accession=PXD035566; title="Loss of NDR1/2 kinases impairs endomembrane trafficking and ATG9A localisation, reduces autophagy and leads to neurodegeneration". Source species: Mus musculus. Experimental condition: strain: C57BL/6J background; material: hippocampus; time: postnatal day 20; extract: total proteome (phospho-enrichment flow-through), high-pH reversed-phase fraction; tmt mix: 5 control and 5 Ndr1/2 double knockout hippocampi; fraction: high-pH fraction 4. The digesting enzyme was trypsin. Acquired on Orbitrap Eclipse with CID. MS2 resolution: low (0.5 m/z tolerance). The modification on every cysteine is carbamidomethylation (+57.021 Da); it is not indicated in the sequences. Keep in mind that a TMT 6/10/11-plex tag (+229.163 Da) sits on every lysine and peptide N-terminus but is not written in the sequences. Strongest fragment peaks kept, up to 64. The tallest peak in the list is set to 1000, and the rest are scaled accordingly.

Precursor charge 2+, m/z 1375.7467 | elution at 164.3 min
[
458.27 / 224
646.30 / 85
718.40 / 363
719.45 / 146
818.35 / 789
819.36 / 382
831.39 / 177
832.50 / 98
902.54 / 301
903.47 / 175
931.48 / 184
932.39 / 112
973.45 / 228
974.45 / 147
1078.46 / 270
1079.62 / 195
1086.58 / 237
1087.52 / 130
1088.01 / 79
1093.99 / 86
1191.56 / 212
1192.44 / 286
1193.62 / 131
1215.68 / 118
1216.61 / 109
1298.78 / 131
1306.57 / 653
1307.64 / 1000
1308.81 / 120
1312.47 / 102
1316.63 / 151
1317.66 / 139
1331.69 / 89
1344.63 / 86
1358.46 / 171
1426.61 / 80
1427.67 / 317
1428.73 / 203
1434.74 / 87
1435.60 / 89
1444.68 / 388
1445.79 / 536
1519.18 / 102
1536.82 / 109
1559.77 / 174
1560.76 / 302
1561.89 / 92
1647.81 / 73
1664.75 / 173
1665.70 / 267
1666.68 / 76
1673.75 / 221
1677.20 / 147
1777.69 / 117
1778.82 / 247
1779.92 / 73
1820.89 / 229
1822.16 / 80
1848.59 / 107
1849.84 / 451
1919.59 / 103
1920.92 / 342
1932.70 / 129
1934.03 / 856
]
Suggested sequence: LDTSGDLFLDQTELAAINLDK [99%]
Theoretical neutral mass: 2749.4791 Da | Precursor error: -0.1 ppm | Share of listed intensity explained: 53% | Bonds covered: 14 of 20 | From protein: Testican-2 (Spock2, Q9ER58) | Protein's organism: Mus musculus | Residues the ladder does not order: L1-D2, T3-S4, G5-D6, N18-K21
Ion assignments: b2 at 458.27 | b4 at 646.30 | y4 at 718.40 | y4+i at 719.45 | b6 at 818.35 | b6+i at 819.36 | y5 at 831.39 | y5+i at 832.50 | y6 at 902.54 | y6+i at 903.47 | b7 at 931.48 | b7+i at 932.39 | y7 at 973.45 | y7+i at 974.45 | b8 at 1078.46 | b8+i at 1079.62 | y8 at 1086.58 | y8+i at 1087.52 | b9 at 1191.56 | y9 at 1215.68 | y9+i at 1216.61 | b10 at 1306.57 | y10 at 1316.63 | y10+i at 1317.66 | y11-NH3 at 1427.67 | y11-NH3+i at 1428.73 | b11 at 1434.74 | b11+i at 1435.60 | y11 at 1444.68 | y12 at 1559.77 | b13-NH3 at 1647.81 | b13 at 1664.75 | b14 at 1777.69 | a15 at 1820.89